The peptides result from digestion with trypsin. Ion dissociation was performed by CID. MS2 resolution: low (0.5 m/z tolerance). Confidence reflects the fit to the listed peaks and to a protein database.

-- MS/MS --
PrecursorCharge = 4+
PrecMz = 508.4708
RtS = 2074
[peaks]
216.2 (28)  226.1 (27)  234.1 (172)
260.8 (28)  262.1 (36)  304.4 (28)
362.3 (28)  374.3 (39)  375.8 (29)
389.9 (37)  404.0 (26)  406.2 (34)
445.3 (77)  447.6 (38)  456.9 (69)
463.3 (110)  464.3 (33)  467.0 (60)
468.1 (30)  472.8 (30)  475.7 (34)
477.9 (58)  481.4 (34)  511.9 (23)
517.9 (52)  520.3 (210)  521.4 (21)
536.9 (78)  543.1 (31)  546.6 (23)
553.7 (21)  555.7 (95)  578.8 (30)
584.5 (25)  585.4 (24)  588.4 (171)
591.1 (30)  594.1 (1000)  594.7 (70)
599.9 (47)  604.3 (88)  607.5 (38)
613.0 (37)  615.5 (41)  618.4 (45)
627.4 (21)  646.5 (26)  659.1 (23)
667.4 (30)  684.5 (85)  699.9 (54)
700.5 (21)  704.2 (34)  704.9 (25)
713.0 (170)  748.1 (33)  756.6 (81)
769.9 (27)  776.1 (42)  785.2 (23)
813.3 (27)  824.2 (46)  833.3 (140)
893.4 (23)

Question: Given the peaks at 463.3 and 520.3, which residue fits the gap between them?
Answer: The gap comes to 57.0. The residue that fits is glycine (G), residue mass 57.0.

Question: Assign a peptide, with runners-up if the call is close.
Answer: NKWWYDKGEC(+57.02)GSGGGDSK
Match confidence: 99%

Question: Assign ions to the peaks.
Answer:
m/z 234.1: y2+
m/z 406.2: y4+
m/z 463.3: y5+
m/z 520.3: y6+
m/z 615.5: b4+
m/z 893.4: b6+
m/z 604.3: b9++
m/z 684.5: b10++
m/z 713.0: b11++
m/z 756.6: b12++
m/z 594.1: b16-H2O+++
m/z 833.3: b15-H2O++ or b15-NH3++
m/z 464.3: y5+ iso1
m/z 521.4: y6+ iso1